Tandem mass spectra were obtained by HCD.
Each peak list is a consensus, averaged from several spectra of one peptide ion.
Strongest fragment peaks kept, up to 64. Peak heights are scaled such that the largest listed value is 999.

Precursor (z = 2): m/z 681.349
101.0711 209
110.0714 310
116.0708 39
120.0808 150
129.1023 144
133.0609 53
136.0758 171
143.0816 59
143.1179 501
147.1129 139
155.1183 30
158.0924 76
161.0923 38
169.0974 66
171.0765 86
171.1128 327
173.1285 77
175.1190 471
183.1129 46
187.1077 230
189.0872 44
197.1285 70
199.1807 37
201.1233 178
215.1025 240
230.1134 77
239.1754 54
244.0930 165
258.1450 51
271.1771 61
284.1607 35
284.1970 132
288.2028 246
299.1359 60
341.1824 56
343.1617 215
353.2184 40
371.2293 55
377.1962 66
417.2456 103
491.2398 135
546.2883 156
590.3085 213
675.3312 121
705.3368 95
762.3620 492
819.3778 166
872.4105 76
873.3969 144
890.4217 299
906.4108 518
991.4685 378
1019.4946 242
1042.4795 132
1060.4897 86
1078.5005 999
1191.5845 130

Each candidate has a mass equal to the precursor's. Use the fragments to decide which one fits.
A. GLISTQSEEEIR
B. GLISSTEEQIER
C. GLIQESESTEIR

A, i.e. GLISTQSEEEIR.

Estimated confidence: confident, 99%
Peak assignments:
immonium Q	101.0711
a2	143.1179
y1-NH3	158.0924
ST-CO internal	161.0923
ST-H2O internal	171.0765
b2	171.1128
IS-CO internal	173.1285
y1	175.1190
IS-H2O internal	183.1129
ST internal	189.0872
IS internal	201.1233
TQ internal	230.1134
y2-NH3	271.1771
b3	284.1970
y2	288.2028
b4-H2O	353.2184
b4	371.2293
y3	417.2456
y4	546.2883
y5	675.3312
y6	762.3620
y7-H2O	872.4105
y7-NH3	873.3969
y7	890.4217
y8	991.4685
y9-H2O	1060.4897
y9	1078.5005
y10	1191.5845